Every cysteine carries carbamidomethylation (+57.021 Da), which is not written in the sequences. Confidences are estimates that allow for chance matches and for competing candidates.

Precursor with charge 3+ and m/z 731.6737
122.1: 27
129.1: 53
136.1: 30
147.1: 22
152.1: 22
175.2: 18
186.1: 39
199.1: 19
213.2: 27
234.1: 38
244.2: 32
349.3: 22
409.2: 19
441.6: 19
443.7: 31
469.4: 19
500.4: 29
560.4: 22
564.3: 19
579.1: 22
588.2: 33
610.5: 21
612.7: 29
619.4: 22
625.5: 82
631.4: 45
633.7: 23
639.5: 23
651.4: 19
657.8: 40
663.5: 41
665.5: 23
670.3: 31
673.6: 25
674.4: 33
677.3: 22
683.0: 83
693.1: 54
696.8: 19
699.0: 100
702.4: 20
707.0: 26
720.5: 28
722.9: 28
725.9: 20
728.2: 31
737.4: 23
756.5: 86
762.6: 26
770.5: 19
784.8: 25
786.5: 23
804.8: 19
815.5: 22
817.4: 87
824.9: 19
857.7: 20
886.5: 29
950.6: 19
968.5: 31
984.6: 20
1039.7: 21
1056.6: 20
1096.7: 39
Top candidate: KPGDASSLPDAGLS(ph)PGSQVDSK, probability 0.99
Modifications: phosphorylation on S14
Chemical formula: C88H146N25O38P
Calculated monoisotopic mass: 2191.9998 Da
Mass error: -0.3 ppm
Protein match: Unconventional myosin-IXb (MYO9B, Q13459)
Location: 1392-1413
Precursor neutral mass: 2191.999 Da
Residues whose order the peaks leave open: K1-A5, S6-L8, P9-D10, L13-S14, S17-V19
Fragment annotation:
122.1: 27 (unassigned)
129.1: 53 (y1-H2O)
136.1: 30 (unassigned)
147.1: 22 (y1)
152.1: 22 (unassigned)
175.2: 18 (y3++)
186.1: 39 (unassigned)
199.1: 19 (unassigned)
213.2: 27 (unassigned)
234.1: 38 (y2)
244.2: 32 (unassigned)
349.3: 22 (y3)
409.2: 19 (y8++)
441.6: 19 (unassigned)
443.7: 31 (unassigned)
469.4: 19 (b5)
500.4: 29 (y10-H3PO4++)
560.4: 22 (unassigned)
564.3: 19 (unassigned)
579.1: 22 (unassigned)
588.2: 33 (unassigned)
610.5: 21 (unassigned)
612.7: 29 (unassigned)
619.4: 22 (unassigned)
625.5: 82 (unassigned)
631.4: 45 (unassigned)
633.7: 23 (unassigned)
639.5: 23 (unassigned)
651.4: 19 (unassigned)
657.8: 40 (unassigned)
663.5: 41 (y6)
665.5: 23 (unassigned)
670.3: 31 (unassigned)
673.6: 25 (unassigned)
674.4: 33 (unassigned)
677.3: 22 (unassigned)
683.0: 83 (unassigned)
693.1: 54 (unassigned)
696.8: 19 (unassigned)
699.0: 100 (parent-H3PO4+++)
702.4: 20 (y7-H2O)
707.0: 26 (unassigned)
720.5: 28 (y7)
722.9: 28 (unassigned)
725.9: 20 (parent-H2O+++)
728.2: 31 (unassigned)
737.4: 23 (b15++)
756.5: 86 (b8)
762.6: 26 (unassigned)
770.5: 19 (y16-H3PO4++)
784.8: 25 (unassigned)
786.5: 23 (unassigned)
804.8: 19 (unassigned)
815.5: 22 (unassigned)
817.4: 87 (y8)
824.9: 19 (unassigned)
857.7: 20 (unassigned)
886.5: 29 (y9-H3PO4)
950.6: 19 (unassigned)
968.5: 31 (b10)
984.6: 20 (y20++ or y9)
1039.7: 21 (b11)
1056.6: 20 (y11-H3PO4)
1096.7: 39 (b12)

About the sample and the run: Taxon: Homo sapiens. Experimental condition: material: formalin-fixed paraffin-embedded brain tissue; clinical group: glioblastoma multiforme. MS used: Orbitrap Fusion Lumos. Fragments were measured at unit resolution, so match them within 0.5 m/z.